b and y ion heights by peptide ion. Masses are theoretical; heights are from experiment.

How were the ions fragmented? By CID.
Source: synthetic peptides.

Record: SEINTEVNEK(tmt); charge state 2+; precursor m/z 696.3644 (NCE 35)
217.082 6 b2
330.166 6 b3
376.276 52 y1
444.209 12 b4
474.764 1 y6(2+)
505.318 24 y2
531.785 22 y7(2+)
545.257 15 b5
588.327 62 y8(2+)
619.361 100 y3
652.848 5 y9(2+)
674.299 49 b6
718.430 77 y4
773.368 24 b7
847.472 33 y5
887.411 7 b8
948.520 23 y6
1016.453 17 b9
1062.563 20 y7
1175.647 2 y8

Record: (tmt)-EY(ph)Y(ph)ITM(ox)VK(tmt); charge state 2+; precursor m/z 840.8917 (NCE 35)
359.213 13 b1
376.276 100 y1
475.344 43 y2
540.274 1 y6(2+)
602.242 5 b2
622.380 14 y3
661.789 3 y7(2+)
723.427 22 y4
845.272 4 b3
958.356 29 b4
1059.404 10 b5
1079.541 3 y6
1206.439 17 b6
1305.508 48 b7
1322.571 9 y7

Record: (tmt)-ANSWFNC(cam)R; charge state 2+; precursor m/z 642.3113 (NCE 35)
301.207 34 b1
335.150 14 y2
415.250 63 b2
435.190 2 y6(2+)
449.193 15 y3
502.282 45 b3
596.261 3 y4
688.362 93 b4
782.340 35 y5
835.430 100 b5
869.372 37 y6
949.473 71 b6
983.415 69 y7
1109.504 42 b7

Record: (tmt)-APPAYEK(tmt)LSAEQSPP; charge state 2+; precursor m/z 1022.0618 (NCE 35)
301.207 2 b1
608.361 2 b7(2+)
664.903 3 b8(2+)
708.419 4 b9(2+)
715.326 3 y7
729.413 1 b5
743.937 5 b10(2+)
808.458 13 b11(2+)
858.456 7 b6
871.962 50 y14(2+)
916.004 100 b13(2+)
964.530 9 b14(2+)
1185.668 2 y9
1215.714 2 b7
1314.710 2 y10
1328.798 2 b8
1415.830 1 b9
1486.867 2 b10
1742.916 7 y14
1743.968 5 b12
1831.000 4 b13

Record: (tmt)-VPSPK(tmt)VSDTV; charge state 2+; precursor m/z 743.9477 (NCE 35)
329.239 41 b1
484.321 5 b5(2+)
487.790 3 y7(2+)
513.323 3 b3
520.261 3 y5
533.855 8 b6(2+)
577.371 5 b7(2+)
579.832 17 y9(2+)
634.884 91 b8(2+)
685.408 8 b9(2+)
974.572 10 y7
1061.604 2 y8
1158.657 100 y9

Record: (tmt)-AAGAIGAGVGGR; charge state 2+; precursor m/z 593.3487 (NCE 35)
175.119 7 y1
287.159 2 y7(2+)
289.162 4 y3
301.207 31 b1
343.701 9 y8(2+)
372.244 23 b2
379.219 1 y9(2+)
388.230 3 y4
407.730 1 y10(2+)
429.266 17 b3
443.249 78 y11(2+)
445.252 9 y5
500.303 39 b4
516.289 9 y6
573.310 100 y7
613.387 22 b5
670.409 17 b6
686.394 29 y8
741.446 25 b7
757.432 11 y9
798.467 26 b8
814.453 40 y10
885.490 53 y11
897.536 18 b9
954.557 5 b10
1011.578 17 b11

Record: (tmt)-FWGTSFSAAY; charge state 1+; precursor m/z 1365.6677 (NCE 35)
563.318 14 b2
620.339 11 b3
721.387 19 b4
746.336 2 y7
808.419 28 b5
955.488 30 b6
989.436 4 y9
1042.520 57 b7
1113.557 67 b8
1184.594 100 b9